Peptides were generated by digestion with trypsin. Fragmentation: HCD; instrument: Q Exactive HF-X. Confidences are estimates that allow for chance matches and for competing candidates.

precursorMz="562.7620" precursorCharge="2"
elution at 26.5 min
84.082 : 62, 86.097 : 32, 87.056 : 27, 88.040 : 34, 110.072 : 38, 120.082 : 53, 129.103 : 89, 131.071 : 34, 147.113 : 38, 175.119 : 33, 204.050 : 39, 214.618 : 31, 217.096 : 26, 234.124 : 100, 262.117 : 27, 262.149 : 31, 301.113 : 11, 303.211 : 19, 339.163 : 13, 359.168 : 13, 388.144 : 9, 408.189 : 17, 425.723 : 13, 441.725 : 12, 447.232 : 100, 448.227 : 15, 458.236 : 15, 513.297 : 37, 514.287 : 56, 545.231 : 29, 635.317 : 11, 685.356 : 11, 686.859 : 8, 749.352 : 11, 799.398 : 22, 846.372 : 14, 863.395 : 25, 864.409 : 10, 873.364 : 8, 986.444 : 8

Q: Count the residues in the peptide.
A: 9 residues long.

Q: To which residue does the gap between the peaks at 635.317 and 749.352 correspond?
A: The residue matching the gap of 114.035 is asparagine (N), residue mass 114.043.

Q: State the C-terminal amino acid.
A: Lysine, i.e. K.

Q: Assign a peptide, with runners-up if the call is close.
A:
* NFNNLNNM(ox)K (near certain, 99%)

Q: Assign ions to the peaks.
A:
84.082: K-NH3 immonium
86.097: L/I immonium
87.056: a1+
120.082: F immonium
129.103: y1-H2O+
147.113: y1+
234.124: a2+
262.117: b2+
408.189: y3+
458.236: y4-CH4SO+
635.317: y5+
685.356: y6-CH4SO+
749.352: y6+
799.398: y7-CH4SO+
846.372: y7-NH3+
863.395: y7+